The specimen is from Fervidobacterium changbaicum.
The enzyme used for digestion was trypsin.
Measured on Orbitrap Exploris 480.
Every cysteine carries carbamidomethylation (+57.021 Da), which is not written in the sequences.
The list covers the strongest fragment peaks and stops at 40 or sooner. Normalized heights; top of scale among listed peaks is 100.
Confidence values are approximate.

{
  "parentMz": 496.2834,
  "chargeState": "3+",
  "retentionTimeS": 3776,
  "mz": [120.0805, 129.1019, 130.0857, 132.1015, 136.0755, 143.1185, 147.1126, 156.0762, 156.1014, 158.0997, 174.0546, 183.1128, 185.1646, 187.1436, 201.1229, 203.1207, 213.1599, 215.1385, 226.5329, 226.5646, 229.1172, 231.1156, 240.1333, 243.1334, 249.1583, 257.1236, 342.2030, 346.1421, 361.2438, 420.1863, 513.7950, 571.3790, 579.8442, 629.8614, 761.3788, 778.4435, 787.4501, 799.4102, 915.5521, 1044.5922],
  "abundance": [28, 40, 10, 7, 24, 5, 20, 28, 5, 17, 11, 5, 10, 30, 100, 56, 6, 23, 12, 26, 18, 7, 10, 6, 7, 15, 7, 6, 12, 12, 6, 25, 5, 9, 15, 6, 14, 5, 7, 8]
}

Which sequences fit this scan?
DLTLEKTDPITLK
Probability: 99%
Other candidates: nothing close

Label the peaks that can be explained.
y1-H2O+ at 129.1019, y1-NH3+ at 130.0857, y1+ at 147.1126, a2+ at 201.1229, b2+ at 229.1172, y3+ at 361.2438, y9-H2O++ at 513.7950, y5+ at 571.3790, y11++ at 629.8614, y7+ at 787.4501, y8+ at 915.5521, y9+ at 1044.5922

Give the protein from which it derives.
Uncharacterized protein (CBS1_07090, A0ABX5QSU5), residues 65 to 77.

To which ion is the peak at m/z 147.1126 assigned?
The ion y1+ gives the peak at m/z 147.1126; it corresponds to the last residue (K), charge 1+.

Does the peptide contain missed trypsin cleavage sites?
After K6; 1 in total.